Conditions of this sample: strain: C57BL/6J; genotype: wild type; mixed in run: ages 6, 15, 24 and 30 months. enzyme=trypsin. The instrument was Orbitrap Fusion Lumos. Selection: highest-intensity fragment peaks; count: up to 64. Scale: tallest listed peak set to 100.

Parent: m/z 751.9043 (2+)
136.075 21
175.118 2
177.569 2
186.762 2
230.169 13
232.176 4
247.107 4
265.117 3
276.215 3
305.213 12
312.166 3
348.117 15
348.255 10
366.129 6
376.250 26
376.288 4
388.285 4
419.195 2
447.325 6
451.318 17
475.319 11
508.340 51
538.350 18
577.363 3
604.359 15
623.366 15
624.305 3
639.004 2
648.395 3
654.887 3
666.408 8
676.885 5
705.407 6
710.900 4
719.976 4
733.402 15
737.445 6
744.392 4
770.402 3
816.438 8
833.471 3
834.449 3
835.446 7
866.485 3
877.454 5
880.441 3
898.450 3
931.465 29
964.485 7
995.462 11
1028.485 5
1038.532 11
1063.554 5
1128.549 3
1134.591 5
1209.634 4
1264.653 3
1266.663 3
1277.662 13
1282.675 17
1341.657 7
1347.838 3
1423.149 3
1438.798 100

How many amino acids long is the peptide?
The peptide has 8 residues.

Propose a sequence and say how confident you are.
(tmtpro)-AVEEM(ox)N(deam)GK(tmtpro) 0.99

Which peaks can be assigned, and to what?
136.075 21 ?
175.118 2 ?
177.569 2 ?
186.762 2 ?
230.169 13 ?
232.176 4 ?
247.107 4 ?
265.117 3 ?
276.215 3 ?
305.213 12 cleaved tag
312.166 3 ?
348.117 15 ?
348.255 10 a1
366.129 6 ?
376.250 26 b1
376.288 4 ?
388.285 4 ?
419.195 2 ?
447.325 6 a2
451.318 17 y1
475.319 11 b2
508.340 51 y2
538.350 18 ?
577.363 3 ?
604.359 15 b3
623.366 15 y3
624.305 3 ?
639.004 2 ?
648.395 3 ?
654.887 3 ?
666.408 8 ?
676.885 5 ?
705.407 6 a4
710.900 4 ?
719.976 4 ?
733.402 15 b4
737.445 6 ?
744.392 4 ?
770.402 3 y4
816.438 8 b5-CH4SO
833.471 3 ?
834.449 3 ?
835.446 7 y5-CH4SO
866.485 3 ?
877.454 5 ?
880.441 3 b5
898.450 3 ?
931.465 29 b6-CH4SO
964.485 7 y6-CH4SO
995.462 11 b6
1028.485 5 y6
1038.532 11 ?
1063.554 5 y7-CH4SO
1128.549 3 ?
1134.591 5 ?
1209.634 4 ?
1264.653 3 ?
1266.663 3 ?
1277.662 13 ?
1282.675 17 ?
1341.657 7 ?
1347.838 3 ?
1423.149 3 ?
1438.798 100 ?

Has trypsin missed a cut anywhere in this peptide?
No, none.

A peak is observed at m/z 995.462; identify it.
m/z 995.462 is identified as b6, representing the first 6 residues (AVEEMN), charge 1+.

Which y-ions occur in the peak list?
y1, y2, y3, y4 and y6.

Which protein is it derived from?
Polyadenylate-binding protein (Pabpc4, Q6PHQ9), residues 247 to 254; it is shared, with other genes numbering 1.